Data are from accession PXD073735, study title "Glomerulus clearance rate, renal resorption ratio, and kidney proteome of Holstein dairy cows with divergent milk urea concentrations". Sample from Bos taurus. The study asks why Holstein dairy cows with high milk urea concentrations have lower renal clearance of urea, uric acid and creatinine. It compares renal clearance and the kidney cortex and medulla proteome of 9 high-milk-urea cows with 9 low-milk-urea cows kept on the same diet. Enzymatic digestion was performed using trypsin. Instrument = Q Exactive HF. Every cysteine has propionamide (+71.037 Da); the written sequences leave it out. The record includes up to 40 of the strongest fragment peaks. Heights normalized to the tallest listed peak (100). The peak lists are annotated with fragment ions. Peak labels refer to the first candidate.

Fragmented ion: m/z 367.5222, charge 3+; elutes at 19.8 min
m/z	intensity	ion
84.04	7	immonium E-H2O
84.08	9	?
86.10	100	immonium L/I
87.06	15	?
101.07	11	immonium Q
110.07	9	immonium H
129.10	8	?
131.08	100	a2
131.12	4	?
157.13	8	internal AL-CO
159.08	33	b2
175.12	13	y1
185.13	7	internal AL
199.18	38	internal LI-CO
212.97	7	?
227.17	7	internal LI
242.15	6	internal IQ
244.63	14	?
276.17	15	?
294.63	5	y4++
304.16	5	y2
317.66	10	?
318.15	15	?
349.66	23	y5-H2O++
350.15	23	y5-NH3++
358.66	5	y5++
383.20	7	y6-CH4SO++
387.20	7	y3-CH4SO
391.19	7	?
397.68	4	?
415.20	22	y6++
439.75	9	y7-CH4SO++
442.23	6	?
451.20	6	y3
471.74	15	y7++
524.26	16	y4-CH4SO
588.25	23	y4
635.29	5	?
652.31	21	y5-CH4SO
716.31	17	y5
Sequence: SALIQHM(+15.99)ER
ID confidence: 0.99
PTMs: oxidation on M7
Elemental formula: C45H77N15O15S
Calculated monoisotopic mass: 1099.5444 Da
Precursor mass error: +0.3 ppm
Explained intensity: 82%
Cleavages seen: 7 of 8
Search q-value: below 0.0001
From protein: Alanine--glyoxylate aminotransferase 2, mitochondrial (AGXT2, Q17QF0)
Organism: Bos taurus
Measured neutral mass: 1099.545 Da